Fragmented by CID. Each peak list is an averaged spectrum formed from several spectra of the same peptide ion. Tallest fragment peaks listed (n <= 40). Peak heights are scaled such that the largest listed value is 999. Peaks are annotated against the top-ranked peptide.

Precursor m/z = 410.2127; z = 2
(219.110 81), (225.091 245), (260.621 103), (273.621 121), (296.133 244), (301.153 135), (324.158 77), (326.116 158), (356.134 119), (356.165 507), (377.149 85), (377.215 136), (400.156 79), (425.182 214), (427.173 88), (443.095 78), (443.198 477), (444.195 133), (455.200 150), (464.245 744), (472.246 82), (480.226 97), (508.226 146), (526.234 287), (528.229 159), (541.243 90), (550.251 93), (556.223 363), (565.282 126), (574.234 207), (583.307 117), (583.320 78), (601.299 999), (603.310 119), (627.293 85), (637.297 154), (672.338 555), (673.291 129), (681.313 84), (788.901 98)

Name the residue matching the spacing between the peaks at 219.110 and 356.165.
The distance between the peaks is 137.055, which fits the residue mass of histidine (H), 137.059.

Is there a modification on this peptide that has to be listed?
No modification to report.

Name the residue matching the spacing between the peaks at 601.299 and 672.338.
A difference of 71.039 is observed; it matches alanine (A), residue mass 71.037.

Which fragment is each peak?
377.215 -> y3 +MVK, 464.245 -> y4 +S, 601.299 -> y5 +H, 301.153 -> y5++, 672.338 -> y6 +A, 219.110 -> b2 +FA, 356.165 -> b3 +H, 443.198 -> b4 +S, 574.234 -> b5 +M, 673.291 -> b6 +V, 425.182 -> b4-H2O, 556.223 -> b5-H2O, 225.091 -> int(HS), 296.133 -> int(AHS), 356.134 -> int(HSM), 427.173 -> int(AHSM), 455.200 -> int(HSMV), 444.195 -> b4 isotope

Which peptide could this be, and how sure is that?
{"FAHSMVK": 0.99}

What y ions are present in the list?
y3, y4, y5 and y6.

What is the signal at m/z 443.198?
m/z 443.198 is assigned as b4, that is, the first 4 residues (FAHS), charge 1+.